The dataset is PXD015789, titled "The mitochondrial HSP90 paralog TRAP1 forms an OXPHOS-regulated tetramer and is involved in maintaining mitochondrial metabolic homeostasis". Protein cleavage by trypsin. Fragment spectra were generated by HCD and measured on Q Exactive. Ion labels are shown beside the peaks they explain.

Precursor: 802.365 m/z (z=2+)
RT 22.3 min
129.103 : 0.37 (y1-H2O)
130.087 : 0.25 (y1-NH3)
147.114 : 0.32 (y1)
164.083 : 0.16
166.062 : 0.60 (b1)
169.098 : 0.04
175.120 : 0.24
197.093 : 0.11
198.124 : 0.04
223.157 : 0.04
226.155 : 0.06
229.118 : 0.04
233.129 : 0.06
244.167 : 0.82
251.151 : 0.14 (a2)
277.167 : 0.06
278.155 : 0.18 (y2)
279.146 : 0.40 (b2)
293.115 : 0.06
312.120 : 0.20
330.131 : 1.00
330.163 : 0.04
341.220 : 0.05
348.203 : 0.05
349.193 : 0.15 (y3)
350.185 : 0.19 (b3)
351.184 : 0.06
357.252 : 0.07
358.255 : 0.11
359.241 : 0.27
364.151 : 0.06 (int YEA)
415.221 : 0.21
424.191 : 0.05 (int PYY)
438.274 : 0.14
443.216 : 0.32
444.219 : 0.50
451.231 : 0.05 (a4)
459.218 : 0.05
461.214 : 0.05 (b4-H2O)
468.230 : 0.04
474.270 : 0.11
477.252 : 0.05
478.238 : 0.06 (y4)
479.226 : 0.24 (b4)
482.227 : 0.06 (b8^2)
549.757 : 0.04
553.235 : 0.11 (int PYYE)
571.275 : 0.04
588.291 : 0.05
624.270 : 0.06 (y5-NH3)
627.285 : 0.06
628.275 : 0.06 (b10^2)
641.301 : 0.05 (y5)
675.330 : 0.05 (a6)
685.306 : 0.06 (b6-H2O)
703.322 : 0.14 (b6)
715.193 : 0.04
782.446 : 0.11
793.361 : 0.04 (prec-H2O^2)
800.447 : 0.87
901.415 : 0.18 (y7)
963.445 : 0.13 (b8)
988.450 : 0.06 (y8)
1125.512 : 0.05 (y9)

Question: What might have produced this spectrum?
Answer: [Formyl]-HLAEHSPYYEAMK
ID confidence: probable

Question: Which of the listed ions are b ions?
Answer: b1, b2, b3, b4, b6, b8 and b10.